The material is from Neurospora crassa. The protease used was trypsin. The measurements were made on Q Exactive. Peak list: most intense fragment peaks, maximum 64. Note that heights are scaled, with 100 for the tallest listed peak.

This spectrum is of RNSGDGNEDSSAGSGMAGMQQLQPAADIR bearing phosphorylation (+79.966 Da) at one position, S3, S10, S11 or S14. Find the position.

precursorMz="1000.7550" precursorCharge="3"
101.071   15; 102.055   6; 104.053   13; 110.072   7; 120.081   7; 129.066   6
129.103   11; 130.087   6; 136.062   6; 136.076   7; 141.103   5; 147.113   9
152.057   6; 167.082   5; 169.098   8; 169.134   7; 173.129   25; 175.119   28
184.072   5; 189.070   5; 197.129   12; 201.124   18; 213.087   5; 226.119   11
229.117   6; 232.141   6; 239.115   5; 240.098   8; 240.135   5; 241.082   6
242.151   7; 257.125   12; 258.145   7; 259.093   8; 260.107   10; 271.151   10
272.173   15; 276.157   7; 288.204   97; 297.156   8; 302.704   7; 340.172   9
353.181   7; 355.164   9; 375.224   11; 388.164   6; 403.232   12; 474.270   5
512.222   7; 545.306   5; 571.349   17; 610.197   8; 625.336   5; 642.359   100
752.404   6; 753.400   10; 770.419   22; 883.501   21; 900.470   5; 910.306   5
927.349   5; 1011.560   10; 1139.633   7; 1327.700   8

Result: site S3, RNS[Phospho]GDGNEDSSAGSGMAGMQQLQPAADIR. For b(5) at 610.197 and b(8) at 910.306, S3 gives a match and placement on S10 gives none. The signal assigned to b(5) at 610.197 and b(8) at 910.306 is compatible with S3 and not with S11. b(5) at 610.197 and b(8) at 910.306 can be matched with the modification on S3, but not with it on S14.

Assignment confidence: 99%
Identified fragments:
101.071	imm(Q)
102.055	imm(E)
104.053	imm(M)
129.066	int. AG
141.103	int. PA-CO
169.098	int. PA
175.119	y(1)
189.070	int. GM
201.124	int. DI-CO
226.119	int. QP
229.117	int. DI
240.135	int. PAA
242.151	int. QL
257.125	int. QQ
260.107	int. MQ
271.151	b(2)
288.204	y(2)
297.156	int. QPA
340.172	b(3)-H3PO4
355.164	int. PAAD
388.164	int. MQQ
403.232	y(3)
474.270	y(4)
512.222	b(5)-H3PO4
545.306	y(5)
610.197	b(5)
625.336	y(6)-NH3
642.359	y(6)
752.404	y(7)-H2O
753.400	y(7)-NH3
770.419	y(7)
883.501	y(8)
910.306	b(8)
927.349	b(9)-H3PO4
1011.560	y(9)
1139.633	y(10)
1327.700	y(12)